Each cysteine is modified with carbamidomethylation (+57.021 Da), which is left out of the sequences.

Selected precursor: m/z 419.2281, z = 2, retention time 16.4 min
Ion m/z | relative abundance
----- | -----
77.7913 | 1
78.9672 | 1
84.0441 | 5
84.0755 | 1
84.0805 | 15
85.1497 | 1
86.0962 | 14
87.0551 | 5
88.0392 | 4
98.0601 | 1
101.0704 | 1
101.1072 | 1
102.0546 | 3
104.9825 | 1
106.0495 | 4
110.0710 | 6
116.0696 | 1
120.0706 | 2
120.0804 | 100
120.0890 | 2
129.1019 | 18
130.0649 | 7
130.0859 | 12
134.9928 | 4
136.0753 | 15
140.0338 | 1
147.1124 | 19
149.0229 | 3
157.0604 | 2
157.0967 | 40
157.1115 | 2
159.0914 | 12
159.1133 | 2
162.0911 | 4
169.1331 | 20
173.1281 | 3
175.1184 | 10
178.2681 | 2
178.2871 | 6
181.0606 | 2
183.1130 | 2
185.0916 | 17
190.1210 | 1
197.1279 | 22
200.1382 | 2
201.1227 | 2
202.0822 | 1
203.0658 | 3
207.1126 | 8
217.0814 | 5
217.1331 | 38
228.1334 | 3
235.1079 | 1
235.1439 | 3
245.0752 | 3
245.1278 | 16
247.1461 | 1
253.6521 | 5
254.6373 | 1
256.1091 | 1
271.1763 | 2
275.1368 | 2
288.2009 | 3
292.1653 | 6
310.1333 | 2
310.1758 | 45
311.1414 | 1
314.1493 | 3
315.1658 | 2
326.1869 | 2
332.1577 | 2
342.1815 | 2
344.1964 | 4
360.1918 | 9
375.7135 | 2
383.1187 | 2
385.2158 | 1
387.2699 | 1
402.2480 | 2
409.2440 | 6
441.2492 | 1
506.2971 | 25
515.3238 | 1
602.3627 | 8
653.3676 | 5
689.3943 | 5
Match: SPFPVYK, 0.99
Calculated mass: 836.4432 Da
From protein: Contactin-1 (CNTN1, Q12860)
Location: 70-76
Species: Homo sapiens
Ions assigned: imm. K-17 84.0805, imm. K 101.1072, imm. F 120.0804, y1-18 129.1019, y1-17 130.0859, imm. Y 136.0753, y1 147.1124, a2 157.0967, int(PV-28) 169.1331, b2 185.0916, int(PV) 197.1279, int(PF-28) 217.1331, int(PF) 245.1278, y4^2+ 253.6521, y2-18 292.1653, y2 310.1758, b3-18 314.1493, b3 332.1577, int(PFP) 342.1815, int(FPV) 344.1964, int(PVY) 360.1918, y6^2+ 375.7135, y3 409.2440, int(PFPV) 441.2492, y4 506.2971, y5 653.3676

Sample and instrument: Sample from Homo sapiens. The study asks how leader and follower cell subpopulations, isolated from a collectively invading cancer cell population by image-guided selection (SaGA), communicate during cooperative invasion. Conditioned media from the two subpopulations were compared by label-free proteomics to define differences in their secreted proteins. The sample: material: conditioned medium; strain: follower subpopulation. The digest was prepared with trypsin. The mass spectrometer used was Thermo Orbitrap Fusion Lumos Tribrid, with HCD as the fragmentation method.